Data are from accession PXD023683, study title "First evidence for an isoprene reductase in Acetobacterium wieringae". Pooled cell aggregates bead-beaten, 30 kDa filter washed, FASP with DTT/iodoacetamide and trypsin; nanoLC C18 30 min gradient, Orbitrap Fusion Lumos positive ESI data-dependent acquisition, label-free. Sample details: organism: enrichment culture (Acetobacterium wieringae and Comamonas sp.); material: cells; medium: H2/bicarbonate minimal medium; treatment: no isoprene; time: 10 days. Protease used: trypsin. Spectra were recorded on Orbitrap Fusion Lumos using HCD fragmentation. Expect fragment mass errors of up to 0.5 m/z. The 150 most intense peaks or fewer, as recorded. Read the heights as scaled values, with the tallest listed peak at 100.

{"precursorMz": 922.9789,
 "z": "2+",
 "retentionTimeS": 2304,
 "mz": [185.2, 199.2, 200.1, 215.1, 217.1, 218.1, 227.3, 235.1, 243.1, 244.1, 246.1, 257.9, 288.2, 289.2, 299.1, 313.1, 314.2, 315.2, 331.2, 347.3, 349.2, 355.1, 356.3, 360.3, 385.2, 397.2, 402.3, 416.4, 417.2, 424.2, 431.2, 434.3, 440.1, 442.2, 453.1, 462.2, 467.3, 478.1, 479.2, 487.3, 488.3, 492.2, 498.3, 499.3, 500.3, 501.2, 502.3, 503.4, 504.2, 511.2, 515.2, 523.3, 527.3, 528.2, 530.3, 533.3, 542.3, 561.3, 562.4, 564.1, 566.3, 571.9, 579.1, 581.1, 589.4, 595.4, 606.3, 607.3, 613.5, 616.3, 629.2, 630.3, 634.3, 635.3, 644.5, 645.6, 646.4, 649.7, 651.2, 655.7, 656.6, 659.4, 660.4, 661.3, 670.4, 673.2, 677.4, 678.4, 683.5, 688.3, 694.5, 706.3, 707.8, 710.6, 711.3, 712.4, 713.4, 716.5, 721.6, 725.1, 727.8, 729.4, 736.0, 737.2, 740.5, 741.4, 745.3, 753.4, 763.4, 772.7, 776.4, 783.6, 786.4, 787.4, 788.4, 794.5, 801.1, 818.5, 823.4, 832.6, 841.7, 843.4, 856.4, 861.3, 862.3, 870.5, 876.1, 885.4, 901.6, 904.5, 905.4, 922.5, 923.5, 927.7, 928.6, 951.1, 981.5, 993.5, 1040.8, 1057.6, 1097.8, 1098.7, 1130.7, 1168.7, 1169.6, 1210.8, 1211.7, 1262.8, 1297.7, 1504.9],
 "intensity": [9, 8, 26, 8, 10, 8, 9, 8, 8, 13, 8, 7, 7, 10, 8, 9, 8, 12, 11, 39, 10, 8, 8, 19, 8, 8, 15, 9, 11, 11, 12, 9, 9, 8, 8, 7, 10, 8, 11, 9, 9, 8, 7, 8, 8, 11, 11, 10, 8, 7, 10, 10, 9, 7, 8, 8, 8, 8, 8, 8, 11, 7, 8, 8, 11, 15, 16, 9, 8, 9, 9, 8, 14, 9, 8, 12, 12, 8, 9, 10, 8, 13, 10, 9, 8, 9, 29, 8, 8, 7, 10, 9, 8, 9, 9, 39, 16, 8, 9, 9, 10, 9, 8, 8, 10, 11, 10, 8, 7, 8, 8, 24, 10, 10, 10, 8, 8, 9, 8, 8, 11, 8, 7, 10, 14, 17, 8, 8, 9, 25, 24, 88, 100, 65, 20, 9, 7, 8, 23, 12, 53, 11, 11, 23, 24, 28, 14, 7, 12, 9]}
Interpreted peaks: 927.7 (y11), 1097.8 (y13), 347.3 (b3), 712.4 (y8), 677.4 (b6), 200.1 (b2), 783.6 (y9), 1168.7 (y14), 1040.8 (y12), 928.6 (y11 isotope), 360.3 (y4), 870.5 (y10), 713.4 (y8 isotope), 659.4 (b6-H2O), 1297.7 (y15), 431.2 (y5), 502.3 (y6), 1098.7 (y13 isotope), 289.2 (y3), 787.4 (b8-H2O), 694.5 (y8-H2O), 434.3 (b4), 678.4 (b6 isotope), 530.3 (b5-H2O)
ID: [Carbamyl]-GVFSNEAGLGSAPIAAAAAK
Estimated probability: 0.80
Could also be: other - 0.20
Precursor neutral mass: 1843.943 Da